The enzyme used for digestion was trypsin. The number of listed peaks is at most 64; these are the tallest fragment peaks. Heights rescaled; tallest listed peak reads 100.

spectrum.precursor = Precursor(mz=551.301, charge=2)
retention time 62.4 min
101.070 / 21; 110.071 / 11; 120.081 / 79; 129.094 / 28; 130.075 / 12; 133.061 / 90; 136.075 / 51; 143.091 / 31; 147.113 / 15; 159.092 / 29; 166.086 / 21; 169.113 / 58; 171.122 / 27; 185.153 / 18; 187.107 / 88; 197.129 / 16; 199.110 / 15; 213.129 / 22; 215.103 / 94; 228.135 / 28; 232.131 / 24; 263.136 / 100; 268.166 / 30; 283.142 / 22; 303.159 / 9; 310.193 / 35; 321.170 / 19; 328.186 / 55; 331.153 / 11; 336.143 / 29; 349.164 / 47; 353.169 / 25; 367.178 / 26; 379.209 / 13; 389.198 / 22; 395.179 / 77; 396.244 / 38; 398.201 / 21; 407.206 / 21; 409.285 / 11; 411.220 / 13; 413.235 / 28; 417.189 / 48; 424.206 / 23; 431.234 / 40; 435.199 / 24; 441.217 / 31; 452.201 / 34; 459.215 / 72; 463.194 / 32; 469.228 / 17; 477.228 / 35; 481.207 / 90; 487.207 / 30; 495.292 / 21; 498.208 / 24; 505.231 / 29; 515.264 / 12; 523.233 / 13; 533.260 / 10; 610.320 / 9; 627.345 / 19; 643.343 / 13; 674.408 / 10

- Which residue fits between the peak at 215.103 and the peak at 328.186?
  Here the gap is 113.083, a match for leucine or isoleucine (L/I) with its residue mass of 113.084.

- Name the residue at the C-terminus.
  It is asparagine (N).

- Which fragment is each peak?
  101.070 Imm-Q
120.081 Imm-F
133.061 y1
187.107 a2
215.103 b2
232.131 y2
268.166 internal PAV
328.186 b3
495.292 internal PAVQV
610.320 y6-NH3
627.345 y6
643.343 b6

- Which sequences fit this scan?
  DVLFPAVQVN
Estimated confidence: 0.99
Lower-ranked matches: none close